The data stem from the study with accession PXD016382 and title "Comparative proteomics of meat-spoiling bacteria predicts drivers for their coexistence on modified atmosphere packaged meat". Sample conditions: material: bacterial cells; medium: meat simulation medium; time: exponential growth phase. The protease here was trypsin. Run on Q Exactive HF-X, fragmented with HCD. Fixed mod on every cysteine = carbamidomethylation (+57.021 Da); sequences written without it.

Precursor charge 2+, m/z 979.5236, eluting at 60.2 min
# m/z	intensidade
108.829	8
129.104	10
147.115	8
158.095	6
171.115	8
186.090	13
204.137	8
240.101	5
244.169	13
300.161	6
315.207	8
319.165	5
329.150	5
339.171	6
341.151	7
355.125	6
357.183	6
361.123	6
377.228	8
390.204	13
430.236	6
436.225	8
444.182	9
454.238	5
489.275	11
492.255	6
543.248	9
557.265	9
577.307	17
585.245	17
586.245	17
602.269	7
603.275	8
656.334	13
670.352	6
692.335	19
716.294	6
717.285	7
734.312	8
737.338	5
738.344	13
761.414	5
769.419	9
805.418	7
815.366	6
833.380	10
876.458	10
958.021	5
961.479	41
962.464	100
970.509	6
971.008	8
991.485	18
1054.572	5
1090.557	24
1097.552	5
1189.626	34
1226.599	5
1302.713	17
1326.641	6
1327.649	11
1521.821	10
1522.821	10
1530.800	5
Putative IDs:
  VAEQDLIVVDALN(+0.98)FDAPK (0.99)
Mods: deamidation on N13 | Molecular formula: C88H140N20O30 | Explained intensity: 38% | Source protein: Large ribosomal subunit protein uL4 (rplD, A0A2R7ZTU5) | Location: 118-135
Labelled peaks: 129.104 (y1-H2O), 147.115 (y1), 171.115 (b2), 244.169 (y2), 300.161 (b3), 315.207 (y3), 329.150 (internal-AEQ), 357.183 (internal-QDL), 430.236 (y4), 444.182 (internal-AEQD), 543.248 (b5), 577.307 (y5), 656.334 (b6), 692.335 (y6), 769.419 (b7), 805.418 (y7), 876.458 (y8), 970.509 (prec-H2O 2+), 971.008 (prec-NH3 2+), 991.485 (y9), 1090.557 (y10), 1189.626 (y11), 1302.713 (y12)